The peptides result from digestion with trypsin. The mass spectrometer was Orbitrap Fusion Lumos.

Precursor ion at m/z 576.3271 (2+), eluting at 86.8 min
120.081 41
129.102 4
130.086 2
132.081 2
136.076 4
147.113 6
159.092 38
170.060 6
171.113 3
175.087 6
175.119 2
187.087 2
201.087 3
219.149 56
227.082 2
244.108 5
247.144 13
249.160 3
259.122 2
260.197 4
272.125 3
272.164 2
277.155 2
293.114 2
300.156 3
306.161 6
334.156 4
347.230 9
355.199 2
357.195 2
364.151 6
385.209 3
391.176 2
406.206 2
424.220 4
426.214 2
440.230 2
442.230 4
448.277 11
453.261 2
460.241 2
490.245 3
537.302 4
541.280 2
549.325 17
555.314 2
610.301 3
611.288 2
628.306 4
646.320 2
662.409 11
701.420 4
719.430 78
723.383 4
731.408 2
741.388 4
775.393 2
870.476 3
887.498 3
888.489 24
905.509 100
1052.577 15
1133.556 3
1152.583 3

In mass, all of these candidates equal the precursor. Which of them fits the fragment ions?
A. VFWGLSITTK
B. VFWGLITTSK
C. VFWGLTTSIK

Answer: C
The matched b and y ions number 9 for A, 9 for B and 12 for C.

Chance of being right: 0.99
What each peak is: 905.509 (y8); 719.430 (y7); 219.149 (a2); 120.081 (F immonium); 159.092 (W immonium); 888.489 (y8-17); 549.325 (y5); 1052.577 (y9); 247.144 (b2); 662.409 (y6); 448.277 (y4); 347.230 (y3); 147.113 (y1); 306.161 (internal FW-28); 244.108 (internal WG); 701.420 (y7-18); 334.156 (internal FW); 260.197 (y2); 129.102 (y1-18); 887.498 (y8-18); 171.113 (internal GL); 490.245 (b4); 391.176 (internal FWG); 130.086 (y1-17); 357.195 (internal WGL); 453.261 (y8^2)